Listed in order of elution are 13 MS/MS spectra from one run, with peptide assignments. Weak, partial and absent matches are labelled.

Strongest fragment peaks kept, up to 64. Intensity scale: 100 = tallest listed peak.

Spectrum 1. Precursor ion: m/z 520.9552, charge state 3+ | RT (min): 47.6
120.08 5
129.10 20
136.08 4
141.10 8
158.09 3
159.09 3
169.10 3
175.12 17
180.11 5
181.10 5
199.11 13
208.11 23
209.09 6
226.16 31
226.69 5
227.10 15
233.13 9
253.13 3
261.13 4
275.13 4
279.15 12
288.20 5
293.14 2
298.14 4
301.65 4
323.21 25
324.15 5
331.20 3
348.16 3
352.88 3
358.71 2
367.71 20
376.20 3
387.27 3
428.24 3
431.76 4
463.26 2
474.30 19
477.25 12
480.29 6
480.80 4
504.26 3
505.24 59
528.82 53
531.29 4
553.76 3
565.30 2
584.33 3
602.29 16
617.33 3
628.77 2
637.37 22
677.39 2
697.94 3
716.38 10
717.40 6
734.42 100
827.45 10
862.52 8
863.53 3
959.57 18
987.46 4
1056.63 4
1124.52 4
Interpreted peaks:
y1 +R	175.12
y3 +LV	387.27
y4 +S	474.30
y5 +Y	637.37
y6 +P	734.42
y6^2	367.71
y7 +K	862.52
y7^2	431.76
y8 +P	959.57
y8^2	480.29
y9^2 +P	528.82
y10^2 +E[Dehydrated]	584.33
b5	505.24
b6 +P	602.29
b8 +PK	827.45
y1-NH3	158.09
y6-NH3	717.40
y6-H2O^2	358.71
b2-H2O	208.11
b2-NH3	209.09
b3-H2O	279.15
b4-H2O	376.20
a5	477.25
int PA-CO	141.10
int PA	169.10
int PK	226.16
int PPK	323.21
int PYS	348.16
int YSLV	463.26
int PE[Dehydrated]PPK	531.29
imm. Y	136.08
Peptide: QPAPE[Dehydrated]PPKPYSLVR, 0.90
Modified residues: dehydration on E5
Theoretical neutral mass: 1559.8460 Da
Precursor mass error: -1.4 ppm
Intensity explained: 75%
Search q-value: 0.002
Stretches of unproven order: Q1-P4, L12-V13

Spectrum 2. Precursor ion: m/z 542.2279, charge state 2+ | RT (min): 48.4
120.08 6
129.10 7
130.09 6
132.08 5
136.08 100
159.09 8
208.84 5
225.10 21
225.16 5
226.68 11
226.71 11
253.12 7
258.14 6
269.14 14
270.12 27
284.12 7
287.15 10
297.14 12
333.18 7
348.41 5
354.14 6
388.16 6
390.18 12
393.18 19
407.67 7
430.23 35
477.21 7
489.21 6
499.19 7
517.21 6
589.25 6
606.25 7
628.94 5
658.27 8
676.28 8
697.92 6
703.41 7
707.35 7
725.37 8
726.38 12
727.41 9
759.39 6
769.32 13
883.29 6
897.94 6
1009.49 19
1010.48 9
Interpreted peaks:
y2 +YA	253.12
y3 +H	390.18
y4 +S	477.21
y5 +E	606.25
y6 +Y	769.32
b2-H2O	297.14
a2	287.15
int ESH	354.14
int SHY	388.16
int YESH	517.21
imm. Y	136.08
imm. W	159.09
Peptide: QWYESHYA, 0.90
Modified residues: none
Theoretical neutral mass: 1082.4458 Da
Precursor mass error: -4.2 ppm
Intensity explained: 36%
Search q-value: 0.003
Stretches of unproven order: Q1-W2, Y7-A8

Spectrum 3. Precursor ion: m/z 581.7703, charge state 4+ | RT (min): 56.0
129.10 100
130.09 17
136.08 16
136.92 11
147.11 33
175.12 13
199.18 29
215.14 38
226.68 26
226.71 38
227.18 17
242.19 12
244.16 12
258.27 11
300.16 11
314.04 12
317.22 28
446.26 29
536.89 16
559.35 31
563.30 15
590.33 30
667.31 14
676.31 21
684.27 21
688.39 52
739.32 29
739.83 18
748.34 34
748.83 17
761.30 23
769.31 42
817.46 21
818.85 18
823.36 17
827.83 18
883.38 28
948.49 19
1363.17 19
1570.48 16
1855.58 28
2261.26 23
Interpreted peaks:
y1 +K	147.11
y3 +GL	317.22
y4 +E	446.26
y5 +L	559.35
y6 +E	688.39
y12^2	676.31
y14^2 +GS	748.34
b2 +IK	242.19
b5^2 +NEN	300.16
b14^2	769.31
b15^2 +V	818.85
b16^2 +E	883.38
y1-H2O	129.10
y1-NH3	130.09
y12-H2O^2	667.31
y14-H2O^2	739.32
y14-NH3^2	739.83
Peptide: IKNENTEGSPQEDGVELEGLK with a calcium ion in place of two protons (+37.947 Da); the site is not settled, 0.90

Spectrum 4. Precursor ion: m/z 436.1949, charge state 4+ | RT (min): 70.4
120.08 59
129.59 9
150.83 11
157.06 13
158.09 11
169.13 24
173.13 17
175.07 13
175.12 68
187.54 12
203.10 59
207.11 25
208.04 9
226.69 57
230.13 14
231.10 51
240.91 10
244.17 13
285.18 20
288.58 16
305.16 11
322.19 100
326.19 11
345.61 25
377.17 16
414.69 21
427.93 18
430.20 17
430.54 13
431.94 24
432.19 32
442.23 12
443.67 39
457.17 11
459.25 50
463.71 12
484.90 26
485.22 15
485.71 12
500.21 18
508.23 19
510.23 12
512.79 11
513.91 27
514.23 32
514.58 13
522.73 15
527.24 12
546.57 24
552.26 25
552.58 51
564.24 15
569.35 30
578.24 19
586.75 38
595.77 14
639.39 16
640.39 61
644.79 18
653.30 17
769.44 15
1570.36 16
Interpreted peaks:
y1 +R	175.12
y2 +F	322.19
y3 +H	459.25
y3^2	230.13
y8^2	512.79
y10^2 +E[Cation:Ca]N	653.30
y11^3 +F	484.90
y12^3 +S	513.91
y13^3 +D	552.26
y1-NH3	158.09
y2-NH3	305.16
y3-NH3	442.23
y10-NH3^2	644.79
a2	175.07
p-NH3^4	431.94
imm. F	120.08
p-NH3^4 13C	432.19
Peptide: SDSFENPVLQQHFR with a calcium ion in place of two protons (+37.947 Da); the site is not settled, 0.90

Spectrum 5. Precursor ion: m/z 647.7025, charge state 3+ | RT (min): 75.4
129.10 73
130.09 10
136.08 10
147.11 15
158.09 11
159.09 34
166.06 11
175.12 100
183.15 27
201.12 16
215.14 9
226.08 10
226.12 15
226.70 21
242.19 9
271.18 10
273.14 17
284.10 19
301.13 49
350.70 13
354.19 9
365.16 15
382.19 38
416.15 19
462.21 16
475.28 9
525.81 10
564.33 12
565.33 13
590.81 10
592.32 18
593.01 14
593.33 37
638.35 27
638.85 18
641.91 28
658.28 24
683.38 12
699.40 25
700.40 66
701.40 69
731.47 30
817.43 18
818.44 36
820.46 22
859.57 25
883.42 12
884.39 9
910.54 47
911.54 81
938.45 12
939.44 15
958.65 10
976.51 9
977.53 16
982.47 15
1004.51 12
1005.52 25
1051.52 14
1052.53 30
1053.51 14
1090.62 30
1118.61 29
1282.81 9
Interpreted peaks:
y1 +K	147.11
y7	731.47
y8 +K	859.57
y9 +V	958.65
y13	1282.81
y13^2	641.91
y17^3	593.01
b2 +YH	301.13
b3 +D	416.15
b5 +IE	658.28
b9	982.47
y1-H2O	129.10
y1-NH3	130.09
y2-H2O	242.19
a2	273.14
imm. Y	136.08
Peptide: YHDIEPGAVVKGTVLTIK isolated at M+1, 0.90
Modified residues: none
Theoretical neutral mass: 1939.0779 Da
Intensity explained: 24%
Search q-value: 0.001
Stretches of unproven order: I4-E5, P6-V9, G12-I17

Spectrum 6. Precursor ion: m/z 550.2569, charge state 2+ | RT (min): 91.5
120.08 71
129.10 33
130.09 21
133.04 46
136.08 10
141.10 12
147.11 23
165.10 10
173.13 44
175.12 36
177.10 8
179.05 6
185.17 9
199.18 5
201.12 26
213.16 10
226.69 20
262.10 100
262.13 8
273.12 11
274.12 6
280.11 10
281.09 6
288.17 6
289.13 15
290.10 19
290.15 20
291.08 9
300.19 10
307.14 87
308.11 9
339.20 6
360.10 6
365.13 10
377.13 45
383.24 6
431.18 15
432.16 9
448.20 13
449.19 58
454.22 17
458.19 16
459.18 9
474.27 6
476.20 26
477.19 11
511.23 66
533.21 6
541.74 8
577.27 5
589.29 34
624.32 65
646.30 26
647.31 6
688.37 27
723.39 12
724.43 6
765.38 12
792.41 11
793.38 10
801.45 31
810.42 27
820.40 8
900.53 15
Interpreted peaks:
y1 +K	147.11
y2 +C[Carbamidomethyl]	307.14
y3 +F	454.22
y4 +G	511.23
y5 +L	624.32
y6 +V	723.39
y7 +S[Dehydrated]	792.41
b2 +C[Carbamidomethyl]F	308.11
b3 +S[Dehydrated]	377.13
b4 +V	476.20
b5 +L	589.29
b7 +GF	793.38
y1-H2O	129.10
y1-NH3	130.09
y2-H2O	289.13
b2-H2O	290.10
b4-H2O	458.19
a1	133.04
a2	280.11
a4	448.20
a7	765.38
p-NH3^2	541.74
int VL-CO	185.17
int VL	213.16
int S[Dehydrated]VLG	339.20
int GFC[Carbamidomethyl]	365.13
imm. F	120.08
Peptide: C[Carbamidomethyl]FS[Dehydrated]VLGFC[Carbamidomethyl]K, 0.85; alternatively something unlisted, 0.15
Modified residues: carbamidomethylation on C1, dehydration on S3 and carbamidomethylation on C8
Theoretical neutral mass: 1098.4991 Da
Precursor mass error: +0.2 ppm
Intensity explained: 53%
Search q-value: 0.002
Stretches of unproven order: C1-F2

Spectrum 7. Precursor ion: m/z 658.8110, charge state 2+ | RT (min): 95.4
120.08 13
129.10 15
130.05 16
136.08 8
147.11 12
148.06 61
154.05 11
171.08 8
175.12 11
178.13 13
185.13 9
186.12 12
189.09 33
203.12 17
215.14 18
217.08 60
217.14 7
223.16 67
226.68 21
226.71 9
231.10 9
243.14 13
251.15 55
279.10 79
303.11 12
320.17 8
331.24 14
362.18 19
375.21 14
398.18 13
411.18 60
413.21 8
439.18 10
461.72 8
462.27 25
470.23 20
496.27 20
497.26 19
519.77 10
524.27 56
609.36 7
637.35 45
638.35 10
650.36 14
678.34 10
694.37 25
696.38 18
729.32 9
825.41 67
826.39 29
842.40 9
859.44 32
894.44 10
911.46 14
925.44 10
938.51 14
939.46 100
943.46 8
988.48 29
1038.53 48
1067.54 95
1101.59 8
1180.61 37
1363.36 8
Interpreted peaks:
y1 +E	148.06
y2 +M	279.10
b3 +LC[Carbamidomethyl]H	411.18
b4 +L	524.27
b5 +L	637.35
b6 +G	694.37
b7 +M	825.41
b7^2	413.21
b8 +N	939.46
b8^2	470.23
b9 +V	1038.53
b9^2	519.77
y1-H2O	130.05
b8-NH3^2	461.72
a4	496.27
a5	609.36
a8	911.46
int GMN	303.11
Peptide: LC[Carbamidomethyl]HLLGMNVME, 0.99
Modified residues: carbamidomethylation on C2
Theoretical neutral mass: 1315.6087 Da
Precursor mass error: -0.9 ppm
Intensity explained: 42%
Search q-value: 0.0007
Stretches of unproven order: L1-H3

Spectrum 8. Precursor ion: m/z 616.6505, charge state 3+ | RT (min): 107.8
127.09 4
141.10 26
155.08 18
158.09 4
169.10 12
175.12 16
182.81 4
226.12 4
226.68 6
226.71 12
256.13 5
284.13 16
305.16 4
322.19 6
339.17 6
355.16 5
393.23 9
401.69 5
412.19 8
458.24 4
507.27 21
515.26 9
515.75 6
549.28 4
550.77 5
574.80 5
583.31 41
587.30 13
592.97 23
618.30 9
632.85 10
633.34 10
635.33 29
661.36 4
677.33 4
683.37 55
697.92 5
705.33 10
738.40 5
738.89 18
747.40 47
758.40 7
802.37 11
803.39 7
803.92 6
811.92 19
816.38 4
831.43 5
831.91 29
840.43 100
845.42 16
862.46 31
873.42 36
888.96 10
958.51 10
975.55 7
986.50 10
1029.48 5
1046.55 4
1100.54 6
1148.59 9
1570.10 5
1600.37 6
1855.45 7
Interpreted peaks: -
Peptide: none found

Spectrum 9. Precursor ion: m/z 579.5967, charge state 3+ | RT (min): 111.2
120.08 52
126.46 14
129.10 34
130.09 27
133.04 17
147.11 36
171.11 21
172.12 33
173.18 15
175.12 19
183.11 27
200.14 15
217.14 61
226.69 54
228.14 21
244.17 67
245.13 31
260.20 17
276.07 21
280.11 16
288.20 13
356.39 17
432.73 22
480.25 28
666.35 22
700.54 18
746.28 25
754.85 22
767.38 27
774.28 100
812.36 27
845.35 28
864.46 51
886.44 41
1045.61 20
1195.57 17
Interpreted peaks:
y1 +K	147.11
y4 +FGE	480.25
y6 +SV	666.35
y8 +PT	864.46
y8^2	432.73
y13^2	754.85
y14^2 +D	812.36
b6	774.28
y1-H2O	129.10
y1-NH3	130.09
a6	746.28
imm. F	120.08
imm. C(cam)	133.04
Peptide: IDC[Carbamidomethyl]FSEVPTSVFGEK plus a sodium ion in place of a proton (+21.982 Da), site not determined, 0.90

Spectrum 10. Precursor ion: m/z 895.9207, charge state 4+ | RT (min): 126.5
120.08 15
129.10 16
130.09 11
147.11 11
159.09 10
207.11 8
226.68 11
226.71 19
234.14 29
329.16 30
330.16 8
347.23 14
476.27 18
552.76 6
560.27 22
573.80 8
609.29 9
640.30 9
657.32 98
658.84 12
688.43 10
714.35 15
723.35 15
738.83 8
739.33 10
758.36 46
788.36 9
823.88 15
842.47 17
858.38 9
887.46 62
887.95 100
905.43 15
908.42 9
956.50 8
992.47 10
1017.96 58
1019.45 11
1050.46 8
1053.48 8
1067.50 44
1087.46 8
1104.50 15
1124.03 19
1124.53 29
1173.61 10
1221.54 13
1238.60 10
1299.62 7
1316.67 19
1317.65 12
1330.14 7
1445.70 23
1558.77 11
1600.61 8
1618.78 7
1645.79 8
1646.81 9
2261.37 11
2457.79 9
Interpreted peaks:
y4	560.27
y5 +P	657.32
y5^2	329.16
y6 +T	758.36
y7 +F	905.43
y8 +S	992.47
y10 +DN	1221.54
b9	1050.46
b13^2	738.83
b14^2 +V	788.36
b15^2 +A	823.88
b19^2	1017.96
b20^2 +V	1067.50
b21^2 +L	1124.03
y5-NH3	640.30
b16-H2O^2	858.38
b17-NH3^2	908.42
b25-NH3^2	1330.14
a2	207.11
imm. F	120.08
b13^2 13C	739.33
b21^2 13C	1124.53
Peptide: SFSSNLNHYGMTHVASVSDVLLDNSFTPPC[Carbamidomethyl]QR, 0.90
Modified residues: carbamidomethylation on C30
Theoretical neutral mass: 3579.6511 Da
Precursor mass error: +0.7 ppm
Intensity explained: 45%
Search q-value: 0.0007
Stretches of unproven order: S1-Y9, G10-H13, S16-D19, D23-N24, P29-R32

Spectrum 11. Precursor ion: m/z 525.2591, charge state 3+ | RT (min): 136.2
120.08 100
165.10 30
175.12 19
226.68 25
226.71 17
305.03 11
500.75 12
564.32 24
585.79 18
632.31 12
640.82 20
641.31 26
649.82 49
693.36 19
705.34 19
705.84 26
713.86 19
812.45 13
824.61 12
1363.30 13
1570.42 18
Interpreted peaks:
y1 +R	175.12
y4 +EFL	564.32
y5 +E	693.36
y10^2	585.79
y11^2 +Q	649.82
y12^2 +Q	713.86
y11-H2O^2	640.82
y11-NH3^2	641.31
y12-NH3^2	705.34
imm. F	120.08
y12-NH3^2 13C	705.84
Peptide: FQQAVDAVEEFLR with a sodium ion in place of a proton (+21.982 Da); the site is not settled, 0.90

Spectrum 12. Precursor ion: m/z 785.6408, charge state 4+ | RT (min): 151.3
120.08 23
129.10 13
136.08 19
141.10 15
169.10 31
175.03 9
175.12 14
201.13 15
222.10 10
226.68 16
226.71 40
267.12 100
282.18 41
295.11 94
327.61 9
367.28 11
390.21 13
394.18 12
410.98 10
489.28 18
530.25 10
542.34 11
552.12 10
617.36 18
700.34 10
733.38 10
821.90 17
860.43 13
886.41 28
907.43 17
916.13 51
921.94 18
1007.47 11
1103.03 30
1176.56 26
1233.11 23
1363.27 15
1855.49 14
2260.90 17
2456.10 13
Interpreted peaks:
y1 +R	175.12
y4 +TGG	390.21
y5 +V	489.28
y20^2	1103.03
y21^2 +F	1176.56
y22^2 +I	1233.11
y25^3 +PAL	916.13
b2 +MY	295.11
b3 +V	394.18
a2	267.12
int PA-CO	141.10
int PA	169.10
int VT	201.13
int PAL	282.18
int PALIF	542.34
imm. F	120.08
imm. Y	136.08
Peptide: MYVPALIFGQLLTSSNYDDDEKKVTGGR with a sodium ion in place of a proton (+21.982 Da) (unlocalised), 0.40; alternatively something unlisted, 0.60

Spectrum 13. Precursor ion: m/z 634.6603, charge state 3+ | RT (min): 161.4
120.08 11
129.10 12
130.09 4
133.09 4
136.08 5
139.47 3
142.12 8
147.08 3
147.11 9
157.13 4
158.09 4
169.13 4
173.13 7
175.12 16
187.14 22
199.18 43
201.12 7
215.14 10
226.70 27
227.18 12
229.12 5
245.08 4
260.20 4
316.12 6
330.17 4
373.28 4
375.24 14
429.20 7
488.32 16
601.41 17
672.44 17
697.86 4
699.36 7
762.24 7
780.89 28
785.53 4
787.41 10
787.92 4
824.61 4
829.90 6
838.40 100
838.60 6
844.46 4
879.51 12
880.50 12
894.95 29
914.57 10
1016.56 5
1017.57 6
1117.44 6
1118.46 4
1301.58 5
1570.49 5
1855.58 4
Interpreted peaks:
y1 +R	175.12
y3 +SL	375.24
y4 +L	488.32
y5 +L	601.41
y6 +A	672.44
y7 +L	785.53
y8 +E	914.57
y12^2	699.36
y13^2 +Y	780.89
y14^2 +D	838.40
y15^2 +I	894.95
b2 +II	227.18
b9	1117.44
b11 +LA	1301.58
y1-NH3	158.09
y14-NH3^2	829.90
a2	199.18
int LS-CO	173.13
int LS	201.12
int ID	229.12
imm. Y	136.08
Peptide: IIDYSQMDELALLSLR with a sodium ion in place of a proton (+21.982 Da) (unlocalised), 0.90

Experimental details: The origin of the sample is Homo sapiens. The study asks how G-quadruplex structures in core promoter DNA influence transcription by identifying nuclear proteins that bind a biotin-labeled G4-forming core promoter DNA. Pull-downs with HEK293T nuclear extract were done with or without the G4-stabilizing ligand TMPyP4 (20 µM). Experimental condition: strain: HEK293T; material: nuclear extract; extract: pull-down with biotinylated G4-containing core promoter DNA; treatment: vehicle (DMSO). The peptides result from digestion with trypsin. Peptides were fragmented with HCD and the spectra were recorded on Orbitrap Exploris 480.